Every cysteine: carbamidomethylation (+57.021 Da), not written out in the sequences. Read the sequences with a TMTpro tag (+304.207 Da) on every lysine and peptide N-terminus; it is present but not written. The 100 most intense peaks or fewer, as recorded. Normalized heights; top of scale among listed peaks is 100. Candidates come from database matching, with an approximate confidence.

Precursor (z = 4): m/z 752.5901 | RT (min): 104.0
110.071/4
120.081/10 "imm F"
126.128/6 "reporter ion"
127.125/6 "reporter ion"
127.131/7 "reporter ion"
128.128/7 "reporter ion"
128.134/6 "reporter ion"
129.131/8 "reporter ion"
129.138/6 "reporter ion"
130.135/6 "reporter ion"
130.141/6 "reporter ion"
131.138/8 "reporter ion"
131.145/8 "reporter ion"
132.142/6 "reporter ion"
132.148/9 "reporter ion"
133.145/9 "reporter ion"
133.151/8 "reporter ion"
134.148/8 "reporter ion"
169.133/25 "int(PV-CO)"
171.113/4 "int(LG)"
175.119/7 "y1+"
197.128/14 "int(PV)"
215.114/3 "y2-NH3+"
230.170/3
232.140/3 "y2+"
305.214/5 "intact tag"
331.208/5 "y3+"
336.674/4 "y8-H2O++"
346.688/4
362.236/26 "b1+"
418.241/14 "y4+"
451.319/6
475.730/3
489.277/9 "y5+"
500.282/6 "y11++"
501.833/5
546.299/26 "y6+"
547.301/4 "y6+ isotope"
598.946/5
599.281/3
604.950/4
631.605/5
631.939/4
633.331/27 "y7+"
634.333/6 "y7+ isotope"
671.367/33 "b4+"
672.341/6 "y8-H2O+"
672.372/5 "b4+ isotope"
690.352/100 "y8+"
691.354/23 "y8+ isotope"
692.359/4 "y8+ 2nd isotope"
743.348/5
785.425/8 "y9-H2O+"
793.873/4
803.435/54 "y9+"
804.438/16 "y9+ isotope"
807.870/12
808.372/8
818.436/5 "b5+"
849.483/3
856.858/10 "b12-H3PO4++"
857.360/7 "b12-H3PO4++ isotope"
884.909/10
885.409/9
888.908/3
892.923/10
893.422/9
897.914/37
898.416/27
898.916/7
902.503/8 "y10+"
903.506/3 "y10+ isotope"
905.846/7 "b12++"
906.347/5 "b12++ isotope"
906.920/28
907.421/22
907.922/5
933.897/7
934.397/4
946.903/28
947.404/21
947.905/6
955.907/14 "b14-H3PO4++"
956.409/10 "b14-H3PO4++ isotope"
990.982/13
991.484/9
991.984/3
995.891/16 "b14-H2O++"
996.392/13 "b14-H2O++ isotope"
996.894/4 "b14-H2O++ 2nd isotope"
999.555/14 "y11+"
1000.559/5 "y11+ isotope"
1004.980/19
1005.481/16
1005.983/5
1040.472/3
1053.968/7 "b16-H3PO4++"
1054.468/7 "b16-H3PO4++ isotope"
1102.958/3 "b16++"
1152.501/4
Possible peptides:
  GPPDFS(ph)S(ph)DEEREPTPVLGSGASVGR: 98%
Modified residues: phosphorylation on S6 and phosphorylation on S7 | Calculated mass: 3006.3334 Da | Explained intensity: 64% | Bond coverage: 15 of 24 | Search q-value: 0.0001 | Organism: Mus musculus

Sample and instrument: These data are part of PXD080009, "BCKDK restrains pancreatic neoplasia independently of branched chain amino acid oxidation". Species of origin: Mus musculus. Sample conditions: material: pancreas tissue; extract: phosphopeptide enrichment (Fe-NTA). Protease for the digest: trypsin. Acquisition details: instrument Orbitrap Fusion Lumos, fragmentation HCD.